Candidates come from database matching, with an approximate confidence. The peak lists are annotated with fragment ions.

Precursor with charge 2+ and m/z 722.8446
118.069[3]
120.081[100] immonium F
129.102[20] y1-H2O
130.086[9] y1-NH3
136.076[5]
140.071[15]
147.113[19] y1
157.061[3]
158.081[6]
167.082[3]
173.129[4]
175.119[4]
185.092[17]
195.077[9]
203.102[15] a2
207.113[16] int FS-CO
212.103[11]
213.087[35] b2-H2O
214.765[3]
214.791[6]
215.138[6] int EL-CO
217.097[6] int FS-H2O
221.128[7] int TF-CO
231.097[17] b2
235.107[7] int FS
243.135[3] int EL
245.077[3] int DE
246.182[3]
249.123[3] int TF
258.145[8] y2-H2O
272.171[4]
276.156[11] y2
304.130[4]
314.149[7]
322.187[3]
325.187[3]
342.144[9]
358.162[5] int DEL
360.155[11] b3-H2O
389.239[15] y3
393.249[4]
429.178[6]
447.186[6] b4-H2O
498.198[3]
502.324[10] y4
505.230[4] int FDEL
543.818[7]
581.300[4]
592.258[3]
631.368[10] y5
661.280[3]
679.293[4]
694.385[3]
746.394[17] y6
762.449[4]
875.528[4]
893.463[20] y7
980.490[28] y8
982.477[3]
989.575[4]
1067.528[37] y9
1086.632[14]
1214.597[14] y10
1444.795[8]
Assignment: ETFSSFDELLEK - confident
Modifications: none | Calculated mass: 1443.6769 Da | Share of listed intensity explained: 70% | Cleavages seen: 10 of 11 | Species: Brachypodium distachyon | Precursor neutral mass: 1443.675 Da | Order not fixed by the main ion series: E1-T2

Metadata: The specimen is from Brachypodium distachyon. Co-IP eluates run briefly on 12.5% SDS-PAGE, excised as single band, reduced, alkylated, in-gel trypsin digested; nanoLC on C18 PepMap 25 cm, 30 min gradient; Q Exactive HF-X top-15 DDA with HCD. Sample details: material: leaf; health: healthy; extract: co-immunoprecipitation eluate, in-gel trypsin digest. Enzyme used for proteolysis: trypsin. Fragment peaks have been charge-reduced to 1+ wherever their charge could be determined.